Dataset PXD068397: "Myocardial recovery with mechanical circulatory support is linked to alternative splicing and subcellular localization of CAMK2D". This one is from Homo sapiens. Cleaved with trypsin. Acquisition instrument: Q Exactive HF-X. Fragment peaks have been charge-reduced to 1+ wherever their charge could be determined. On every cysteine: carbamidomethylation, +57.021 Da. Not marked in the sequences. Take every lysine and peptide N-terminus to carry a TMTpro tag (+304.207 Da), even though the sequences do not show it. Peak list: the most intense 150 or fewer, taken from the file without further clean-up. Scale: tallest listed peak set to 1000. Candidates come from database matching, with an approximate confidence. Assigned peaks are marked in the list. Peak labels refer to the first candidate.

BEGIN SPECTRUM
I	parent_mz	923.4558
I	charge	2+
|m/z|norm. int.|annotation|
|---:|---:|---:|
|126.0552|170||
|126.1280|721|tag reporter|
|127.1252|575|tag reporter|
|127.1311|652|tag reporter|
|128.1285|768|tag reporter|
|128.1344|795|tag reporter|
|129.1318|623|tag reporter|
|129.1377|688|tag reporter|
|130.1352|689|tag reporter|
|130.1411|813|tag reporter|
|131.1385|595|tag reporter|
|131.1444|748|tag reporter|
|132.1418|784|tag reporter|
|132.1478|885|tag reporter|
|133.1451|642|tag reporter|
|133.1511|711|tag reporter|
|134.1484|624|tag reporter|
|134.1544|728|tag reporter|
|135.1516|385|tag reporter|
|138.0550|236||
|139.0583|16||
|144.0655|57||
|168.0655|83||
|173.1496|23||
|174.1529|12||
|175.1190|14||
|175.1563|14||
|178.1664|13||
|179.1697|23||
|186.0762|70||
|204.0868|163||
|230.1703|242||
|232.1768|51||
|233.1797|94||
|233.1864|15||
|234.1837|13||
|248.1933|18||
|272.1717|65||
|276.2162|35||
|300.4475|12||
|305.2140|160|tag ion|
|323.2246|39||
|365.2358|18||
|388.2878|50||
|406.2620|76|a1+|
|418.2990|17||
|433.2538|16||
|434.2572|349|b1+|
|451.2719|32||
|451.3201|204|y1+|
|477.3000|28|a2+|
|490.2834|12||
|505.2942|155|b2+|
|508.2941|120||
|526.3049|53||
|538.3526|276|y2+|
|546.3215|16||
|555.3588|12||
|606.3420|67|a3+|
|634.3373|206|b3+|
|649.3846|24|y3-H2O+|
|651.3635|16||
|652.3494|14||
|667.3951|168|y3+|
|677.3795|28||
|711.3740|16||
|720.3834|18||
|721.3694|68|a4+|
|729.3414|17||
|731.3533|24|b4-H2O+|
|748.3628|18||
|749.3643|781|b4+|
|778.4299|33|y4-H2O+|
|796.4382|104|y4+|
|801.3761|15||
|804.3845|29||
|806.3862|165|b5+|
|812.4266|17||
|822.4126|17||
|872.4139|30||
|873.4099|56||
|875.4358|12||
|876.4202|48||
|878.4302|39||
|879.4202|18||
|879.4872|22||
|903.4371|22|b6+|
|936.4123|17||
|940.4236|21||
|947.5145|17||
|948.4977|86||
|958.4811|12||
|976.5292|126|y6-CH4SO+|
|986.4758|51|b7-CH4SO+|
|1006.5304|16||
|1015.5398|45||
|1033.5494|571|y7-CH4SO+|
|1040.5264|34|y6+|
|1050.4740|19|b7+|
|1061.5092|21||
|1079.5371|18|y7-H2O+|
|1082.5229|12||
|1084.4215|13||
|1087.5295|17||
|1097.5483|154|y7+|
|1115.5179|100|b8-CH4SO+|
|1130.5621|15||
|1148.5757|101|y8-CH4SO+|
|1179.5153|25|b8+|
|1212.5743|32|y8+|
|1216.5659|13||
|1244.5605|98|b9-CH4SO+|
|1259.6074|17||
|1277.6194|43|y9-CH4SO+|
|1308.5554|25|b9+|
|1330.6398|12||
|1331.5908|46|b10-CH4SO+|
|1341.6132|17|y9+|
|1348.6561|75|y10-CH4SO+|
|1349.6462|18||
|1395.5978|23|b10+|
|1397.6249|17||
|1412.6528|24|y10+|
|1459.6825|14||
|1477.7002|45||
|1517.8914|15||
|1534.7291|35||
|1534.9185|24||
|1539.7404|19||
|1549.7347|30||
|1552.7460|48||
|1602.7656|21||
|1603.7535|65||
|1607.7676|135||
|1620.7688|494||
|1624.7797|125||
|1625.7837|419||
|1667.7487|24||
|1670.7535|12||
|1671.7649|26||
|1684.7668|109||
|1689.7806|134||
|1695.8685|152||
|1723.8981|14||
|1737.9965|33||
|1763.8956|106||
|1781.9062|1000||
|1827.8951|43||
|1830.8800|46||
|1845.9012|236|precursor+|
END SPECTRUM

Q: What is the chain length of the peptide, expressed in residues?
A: The peptide has 11 residues.

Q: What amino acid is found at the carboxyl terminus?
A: K, lysine.

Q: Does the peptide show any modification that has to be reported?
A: Yes, the peptide is modified: oxidation on M7.

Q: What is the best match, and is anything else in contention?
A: EAEDGPM[+15.9949]EESK (95%)

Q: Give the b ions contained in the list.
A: b1, b2, b3, b4, b5, b6, b7, b8, b9 and b10.

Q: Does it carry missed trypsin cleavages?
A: No.

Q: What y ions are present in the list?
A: y1, y2, y3, y4, y6, y7, y8, y9 and y10.

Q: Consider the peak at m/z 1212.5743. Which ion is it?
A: m/z 1212.5743 is labelled y8+, which refers to the last 8 residues (DGPMEESK), charge 1+.